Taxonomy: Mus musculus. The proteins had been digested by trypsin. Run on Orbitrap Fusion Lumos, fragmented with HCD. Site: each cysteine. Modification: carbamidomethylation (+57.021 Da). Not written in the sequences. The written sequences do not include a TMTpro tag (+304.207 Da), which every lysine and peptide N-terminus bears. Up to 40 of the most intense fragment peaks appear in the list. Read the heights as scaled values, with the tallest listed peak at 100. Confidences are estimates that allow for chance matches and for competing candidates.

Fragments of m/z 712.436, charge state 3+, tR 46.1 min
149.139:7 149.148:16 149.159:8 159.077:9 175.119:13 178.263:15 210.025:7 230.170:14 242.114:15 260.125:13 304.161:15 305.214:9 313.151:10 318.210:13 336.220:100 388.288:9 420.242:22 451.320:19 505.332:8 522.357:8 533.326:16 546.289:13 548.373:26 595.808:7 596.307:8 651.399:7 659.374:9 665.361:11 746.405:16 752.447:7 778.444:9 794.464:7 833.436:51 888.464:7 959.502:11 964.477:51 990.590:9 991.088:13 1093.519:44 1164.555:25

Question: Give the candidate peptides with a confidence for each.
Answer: N[Deamidated]IPEEAPVKPK [99%]

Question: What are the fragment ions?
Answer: 305.214 [whole tag]; 420.242 [b1]; 451.320 [y1]; 505.332 [a2]; 533.326 [b2]; 548.373 [y2]; 794.464 [b9(2+)]; 888.464 [b5]; 959.502 [b6]

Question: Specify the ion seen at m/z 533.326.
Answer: The ion b2 accounts for m/z 533.326: the first 2 residues (NI), charge 1+.

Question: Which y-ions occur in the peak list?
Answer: y1 and y2.